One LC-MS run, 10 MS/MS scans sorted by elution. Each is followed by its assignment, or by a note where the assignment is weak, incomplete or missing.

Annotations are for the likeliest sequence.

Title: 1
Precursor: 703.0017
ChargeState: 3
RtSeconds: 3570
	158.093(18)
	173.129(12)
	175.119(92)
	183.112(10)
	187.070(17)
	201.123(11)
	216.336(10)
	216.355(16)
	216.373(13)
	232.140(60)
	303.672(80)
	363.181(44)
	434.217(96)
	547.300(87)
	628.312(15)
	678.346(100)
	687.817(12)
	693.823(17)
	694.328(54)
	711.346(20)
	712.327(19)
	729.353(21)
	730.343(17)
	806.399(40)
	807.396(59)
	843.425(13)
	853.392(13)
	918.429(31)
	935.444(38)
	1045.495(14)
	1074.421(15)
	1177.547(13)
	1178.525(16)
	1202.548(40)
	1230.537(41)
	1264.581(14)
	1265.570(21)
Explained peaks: none
Rank 1: no reliable match

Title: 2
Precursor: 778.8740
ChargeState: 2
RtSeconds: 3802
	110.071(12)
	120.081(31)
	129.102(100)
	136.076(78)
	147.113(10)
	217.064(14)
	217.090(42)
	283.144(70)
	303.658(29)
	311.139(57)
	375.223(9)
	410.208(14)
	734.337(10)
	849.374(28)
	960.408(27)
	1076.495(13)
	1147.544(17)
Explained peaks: 129.102 y1-H2O | 136.076 immonium Y | 147.113 y1
Rank 1: KEAESEALYLEM(ox)K, toss-up

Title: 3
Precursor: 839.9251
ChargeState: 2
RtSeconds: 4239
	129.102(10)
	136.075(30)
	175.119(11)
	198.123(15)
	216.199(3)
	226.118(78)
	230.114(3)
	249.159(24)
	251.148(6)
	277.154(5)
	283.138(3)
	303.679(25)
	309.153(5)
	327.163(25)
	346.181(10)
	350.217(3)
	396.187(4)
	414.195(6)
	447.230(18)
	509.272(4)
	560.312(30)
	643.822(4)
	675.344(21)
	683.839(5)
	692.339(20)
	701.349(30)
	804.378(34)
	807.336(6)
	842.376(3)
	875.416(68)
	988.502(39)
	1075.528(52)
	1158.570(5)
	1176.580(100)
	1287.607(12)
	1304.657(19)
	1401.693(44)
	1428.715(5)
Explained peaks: none
Rank 1: not identified
Part of the spectrum fits: LYPQTSLAEDITGNR, charge 2, m/z 839.42; its peaks: 175.119 y1 | 277.154 b2 | 346.181 y3 | 447.230 y4 | 560.312 y5 | 675.344 y6 | 875.416 y8 | 988.502 y9 | 1176.580 y11 | 1401.693 y13

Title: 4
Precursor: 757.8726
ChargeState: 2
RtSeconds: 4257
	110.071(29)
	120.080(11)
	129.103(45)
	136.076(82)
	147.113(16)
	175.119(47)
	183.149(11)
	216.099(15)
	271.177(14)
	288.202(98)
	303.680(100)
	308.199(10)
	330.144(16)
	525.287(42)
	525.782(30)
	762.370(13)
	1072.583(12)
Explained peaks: none
Rank 1: no reliable match

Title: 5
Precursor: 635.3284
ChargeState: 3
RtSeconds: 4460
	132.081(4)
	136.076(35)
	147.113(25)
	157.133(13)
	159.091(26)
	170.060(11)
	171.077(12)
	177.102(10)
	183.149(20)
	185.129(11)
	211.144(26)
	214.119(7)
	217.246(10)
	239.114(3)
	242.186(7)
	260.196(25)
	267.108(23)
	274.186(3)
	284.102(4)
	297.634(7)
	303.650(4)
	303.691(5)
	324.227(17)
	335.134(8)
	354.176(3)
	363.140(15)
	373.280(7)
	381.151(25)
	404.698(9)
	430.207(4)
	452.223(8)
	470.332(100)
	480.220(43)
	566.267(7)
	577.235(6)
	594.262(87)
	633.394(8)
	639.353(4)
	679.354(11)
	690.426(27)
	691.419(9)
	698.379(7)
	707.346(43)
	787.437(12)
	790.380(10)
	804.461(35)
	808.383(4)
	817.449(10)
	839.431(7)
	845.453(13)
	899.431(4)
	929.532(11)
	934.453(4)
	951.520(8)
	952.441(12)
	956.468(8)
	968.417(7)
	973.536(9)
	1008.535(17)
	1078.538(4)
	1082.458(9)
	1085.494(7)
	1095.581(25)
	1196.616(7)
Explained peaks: none
Rank 1: unassigned

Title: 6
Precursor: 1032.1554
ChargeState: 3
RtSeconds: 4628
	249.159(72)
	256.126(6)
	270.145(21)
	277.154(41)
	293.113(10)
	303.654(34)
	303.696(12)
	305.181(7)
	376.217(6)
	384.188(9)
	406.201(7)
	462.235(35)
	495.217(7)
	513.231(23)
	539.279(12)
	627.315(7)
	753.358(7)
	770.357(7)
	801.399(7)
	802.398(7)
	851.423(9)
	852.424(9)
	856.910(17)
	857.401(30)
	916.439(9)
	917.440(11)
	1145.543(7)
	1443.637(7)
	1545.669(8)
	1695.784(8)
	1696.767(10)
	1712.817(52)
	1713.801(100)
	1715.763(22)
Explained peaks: none
Rank 1: unidentified

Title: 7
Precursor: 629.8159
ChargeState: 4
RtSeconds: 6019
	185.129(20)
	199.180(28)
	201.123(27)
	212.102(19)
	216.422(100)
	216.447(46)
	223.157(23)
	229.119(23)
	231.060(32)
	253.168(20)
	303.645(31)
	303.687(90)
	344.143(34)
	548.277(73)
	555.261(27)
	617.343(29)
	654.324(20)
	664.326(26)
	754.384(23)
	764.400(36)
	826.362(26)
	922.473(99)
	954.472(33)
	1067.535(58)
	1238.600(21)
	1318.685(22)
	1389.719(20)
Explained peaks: none
Rank 1: none found

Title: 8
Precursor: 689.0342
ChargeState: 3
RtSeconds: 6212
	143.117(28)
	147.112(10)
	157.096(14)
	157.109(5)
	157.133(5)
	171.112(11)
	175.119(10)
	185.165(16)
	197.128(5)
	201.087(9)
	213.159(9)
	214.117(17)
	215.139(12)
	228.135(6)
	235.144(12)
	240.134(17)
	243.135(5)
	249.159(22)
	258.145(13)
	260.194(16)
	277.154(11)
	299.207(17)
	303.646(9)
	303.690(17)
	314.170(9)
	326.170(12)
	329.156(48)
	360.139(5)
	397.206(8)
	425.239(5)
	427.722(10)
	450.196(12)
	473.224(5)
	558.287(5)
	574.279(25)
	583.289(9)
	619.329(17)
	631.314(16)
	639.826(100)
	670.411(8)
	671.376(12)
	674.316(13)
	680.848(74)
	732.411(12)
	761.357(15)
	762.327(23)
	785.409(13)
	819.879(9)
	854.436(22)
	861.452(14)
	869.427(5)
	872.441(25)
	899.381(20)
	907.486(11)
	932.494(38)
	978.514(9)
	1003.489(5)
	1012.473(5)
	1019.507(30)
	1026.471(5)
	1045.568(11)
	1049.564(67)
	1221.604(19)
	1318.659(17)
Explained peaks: none
Rank 1: unassigned

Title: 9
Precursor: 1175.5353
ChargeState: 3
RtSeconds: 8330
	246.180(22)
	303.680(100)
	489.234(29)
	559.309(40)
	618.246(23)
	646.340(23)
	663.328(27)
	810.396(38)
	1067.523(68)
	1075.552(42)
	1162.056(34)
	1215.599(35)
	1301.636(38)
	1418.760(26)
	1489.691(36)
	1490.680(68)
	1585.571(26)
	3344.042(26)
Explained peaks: none
Rank 1: no peptide assigned

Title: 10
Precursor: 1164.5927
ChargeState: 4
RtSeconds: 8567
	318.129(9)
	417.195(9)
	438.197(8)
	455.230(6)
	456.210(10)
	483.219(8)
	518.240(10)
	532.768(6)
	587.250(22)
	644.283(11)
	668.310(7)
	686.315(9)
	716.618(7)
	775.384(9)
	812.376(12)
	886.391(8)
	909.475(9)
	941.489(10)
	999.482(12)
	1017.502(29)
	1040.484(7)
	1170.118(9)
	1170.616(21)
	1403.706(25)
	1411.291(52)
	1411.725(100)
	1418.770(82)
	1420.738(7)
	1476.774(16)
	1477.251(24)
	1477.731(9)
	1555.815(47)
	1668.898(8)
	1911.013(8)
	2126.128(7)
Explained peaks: none
Rank 1: none found

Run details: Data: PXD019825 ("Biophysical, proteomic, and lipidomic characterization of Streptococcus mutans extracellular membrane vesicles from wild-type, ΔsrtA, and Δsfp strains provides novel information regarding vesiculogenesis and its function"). Organism(s): Streptococcus mutans serotype C. Recorded for this sample: material: cytoplasmic membrane; medium: Terleckyj defined medium; genotype: wild type. The enzyme used for digestion was trypsin. The spectra were recorded on Q Exactive HF.